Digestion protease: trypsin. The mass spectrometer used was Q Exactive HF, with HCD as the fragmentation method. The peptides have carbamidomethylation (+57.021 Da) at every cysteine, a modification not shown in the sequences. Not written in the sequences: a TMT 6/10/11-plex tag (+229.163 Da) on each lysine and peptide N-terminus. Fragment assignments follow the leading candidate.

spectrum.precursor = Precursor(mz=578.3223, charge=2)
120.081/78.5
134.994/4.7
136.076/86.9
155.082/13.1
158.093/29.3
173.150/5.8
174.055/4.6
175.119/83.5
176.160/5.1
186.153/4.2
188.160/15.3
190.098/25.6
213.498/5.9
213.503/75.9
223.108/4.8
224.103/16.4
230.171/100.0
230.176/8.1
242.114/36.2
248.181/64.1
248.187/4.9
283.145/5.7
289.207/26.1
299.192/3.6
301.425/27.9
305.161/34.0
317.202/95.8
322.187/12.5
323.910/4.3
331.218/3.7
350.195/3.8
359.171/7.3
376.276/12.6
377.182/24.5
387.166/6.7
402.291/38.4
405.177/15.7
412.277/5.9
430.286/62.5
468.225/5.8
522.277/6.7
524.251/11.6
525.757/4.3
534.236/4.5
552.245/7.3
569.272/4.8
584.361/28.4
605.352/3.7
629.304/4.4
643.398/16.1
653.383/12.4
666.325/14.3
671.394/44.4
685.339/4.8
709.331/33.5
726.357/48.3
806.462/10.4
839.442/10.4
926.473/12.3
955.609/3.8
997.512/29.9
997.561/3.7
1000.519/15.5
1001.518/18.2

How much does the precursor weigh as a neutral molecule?
Take the m/z, subtract 1.00728, multiply what remains by 2, and you get 1154.630 Da.

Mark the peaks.
120.081 -> Imm-F | 136.076 -> Imm-Y | 155.082 -> internal PG | 158.093 -> y1-NH3 | 175.119 -> y1 | 224.103 -> internal PGS-H2O | 230.171 -> intact tag | 242.114 -> internal PGS | 289.207 -> a1 | 305.161 -> y2-NH3 | 317.202 -> b1 | 322.187 -> y2 | 402.291 -> a2 | 405.177 -> internal PGSY | 412.277 -> b2-H2O | 430.286 -> b2 | 468.225 -> y3-NH3 | 552.245 -> internal PGSYF | 584.361 -> b4 | 629.304 -> y5 | 643.398 -> a5 | 653.383 -> b5-H2O | 671.394 -> b5 | 709.331 -> y6-NH3 | 726.357 -> y6 | 839.442 -> y7

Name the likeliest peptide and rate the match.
{"SIPGSYFR": 0.99}

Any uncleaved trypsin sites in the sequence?
It has none.